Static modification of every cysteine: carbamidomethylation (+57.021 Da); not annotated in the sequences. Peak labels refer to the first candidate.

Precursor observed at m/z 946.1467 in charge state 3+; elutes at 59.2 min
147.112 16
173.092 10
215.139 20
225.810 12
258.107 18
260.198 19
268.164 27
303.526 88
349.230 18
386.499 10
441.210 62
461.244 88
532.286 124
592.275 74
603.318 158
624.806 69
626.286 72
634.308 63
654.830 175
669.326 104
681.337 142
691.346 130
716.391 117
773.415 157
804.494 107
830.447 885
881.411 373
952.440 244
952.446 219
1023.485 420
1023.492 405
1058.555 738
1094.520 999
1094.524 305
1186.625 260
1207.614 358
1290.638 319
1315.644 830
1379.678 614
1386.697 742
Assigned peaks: 461.244: y(5) | 532.286: y(6) +A | 603.318: y(7) +A | 716.391: y(8) +L | 773.415: y(9) +G | 830.447: y(10) +G | 1058.555: y(12) +LN[+0.9840] | 1186.625: y(13) +Q | 1315.644: y(14) +E | 1386.697: y(15) +A | 881.411: b(9) | 441.210: b(9)(2+) | 952.446: b(10) +A | 1023.485: b(11) +A | 1094.524: b(12) +A | 1207.614: b(13) +L | 654.830: b(14)(2+) +T | 1379.678: b(15) +A | 1290.638: b(14)-H2O | 681.337: b(15)-H2O(2+) | 1023.492: b(22)-H2O(2+) | 173.092: internal TA | 215.139: internal LT | 258.107: internal EQ
Interpretation: SPRPADAADAAALTAAAEQLN[+0.9840]GGLAAGSAAR [98%]
Modifications: deamidation on N21 | Calculated mass: 2835.4111 Da | Precursor error: +2.5 ppm | Cleavages seen: 17 of 30 | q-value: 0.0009 | From protein: E1 ubiquitin-activating enzyme (CHLRE_09g386400v5, A8J1C1) | Position in protein: 334-364 | Precursor neutral mass: 2835.418 Da | Stretches of unproven order: S1-D9, L20-N21, G27-R31

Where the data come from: Source species: Chlamydomonas reinhardtii. Conditions of this sample: material: cells, membrane-enriched pellet; treatment: control (UV-B blocked); time: 16 h; medium: High Salt Medium. Proteins were subjected to digestion with trypsin. Acquisition was done on Q Exactive HF.